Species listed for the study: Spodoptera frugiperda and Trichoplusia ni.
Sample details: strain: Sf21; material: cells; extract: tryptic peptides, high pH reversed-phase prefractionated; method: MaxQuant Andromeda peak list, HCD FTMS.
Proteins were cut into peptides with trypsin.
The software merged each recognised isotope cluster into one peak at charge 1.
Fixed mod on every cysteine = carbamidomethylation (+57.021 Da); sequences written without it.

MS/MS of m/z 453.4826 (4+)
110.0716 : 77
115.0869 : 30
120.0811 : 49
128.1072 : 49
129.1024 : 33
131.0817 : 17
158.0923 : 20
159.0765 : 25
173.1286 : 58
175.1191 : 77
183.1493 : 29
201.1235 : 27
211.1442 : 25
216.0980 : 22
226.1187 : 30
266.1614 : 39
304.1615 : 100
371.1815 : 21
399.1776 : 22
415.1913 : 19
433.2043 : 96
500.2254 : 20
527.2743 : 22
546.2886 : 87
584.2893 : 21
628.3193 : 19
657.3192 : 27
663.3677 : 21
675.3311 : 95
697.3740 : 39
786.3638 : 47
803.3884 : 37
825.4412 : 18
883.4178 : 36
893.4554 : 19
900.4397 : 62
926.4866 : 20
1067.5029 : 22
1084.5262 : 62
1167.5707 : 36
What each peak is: [(110.0716, "imm. H"), (120.0811, "imm. F"), (131.0817, "internal TG-CO"), (158.0923, "y1-NH3"), (159.0765, "internal TG"), (173.1286, "a2"), (175.1191, "y1"), (201.1235, "b2"), (216.0980, "internal TGG"), (226.1187, "internal PQ"), (266.1614, "internal HK"), (304.1615, "y2"), (399.1776, "internal GGFH"), (415.1913, "y3-H2O"), (433.2043, "y3"), (546.2886, "y4"), (657.3192, "y5-H2O"), (675.3311, "y5"), (786.3638, "y6-NH3"), (803.3884, "y6"), (883.4178, "y7-NH3"), (893.4554, "b9-H2O"), (900.4397, "y7"), (1067.5029, "y9-NH3"), (1084.5262, "y9")]
Possible identities:
  VTGGFHKPSPQEIEER, probability 0.99
Modified residues: none; Theoretical neutral mass: 1809.9010 Da; Explained intensity: 74%; Cleavages seen: 9 of 15; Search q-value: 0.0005; Protein match: Acyl carrier protein (SFRICE_009312, A0A2H1VQN8); Protein positions: 64-79; Protein's organism: Spodoptera frugiperda; Peptide ends: one end was not made by the enzyme